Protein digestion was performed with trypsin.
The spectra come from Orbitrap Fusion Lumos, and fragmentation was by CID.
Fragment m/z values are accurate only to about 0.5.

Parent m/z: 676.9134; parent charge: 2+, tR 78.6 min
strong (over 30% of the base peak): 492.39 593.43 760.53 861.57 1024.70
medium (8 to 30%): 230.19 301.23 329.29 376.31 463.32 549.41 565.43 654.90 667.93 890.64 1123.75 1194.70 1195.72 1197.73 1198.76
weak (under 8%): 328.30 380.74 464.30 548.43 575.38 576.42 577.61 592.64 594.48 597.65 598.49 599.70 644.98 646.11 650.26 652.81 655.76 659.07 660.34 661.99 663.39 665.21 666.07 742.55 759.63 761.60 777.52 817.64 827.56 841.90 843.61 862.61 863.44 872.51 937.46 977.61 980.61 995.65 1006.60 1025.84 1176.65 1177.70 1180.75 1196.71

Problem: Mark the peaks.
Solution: a1 at 301.23, b1 at 329.29, y1 at 376.31, y2 at 463.32, b2 at 492.39, a3 at 565.43, b3-18 at 575.38, y3 at 576.42, y3 M+1 at 577.61, b3 at 593.43, b3 M+1 at 594.48, y4 at 663.39, precursor-18^2+ at 667.93, y5-18 at 742.55, y5 at 760.53, y5 M+1 at 761.60, b5 at 777.52, y6 at 861.57, b6-18 at 872.51, b6 at 890.64, b7 at 977.61, y7-18 at 1006.60, y7 at 1024.70, y7 M+1 at 1025.84

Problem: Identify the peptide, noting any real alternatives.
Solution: [TMT6plex]-VYTPSISK[TMT6plex]
Confidence: 0.99

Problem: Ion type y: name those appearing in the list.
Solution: y1, y2, y3, y4, y5, y6 and y7.

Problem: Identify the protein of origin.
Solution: Threonylcarbamoyladenosine tRNA methylthiotransferase (CDKAL1, Q5VV42), residues 497 to 504.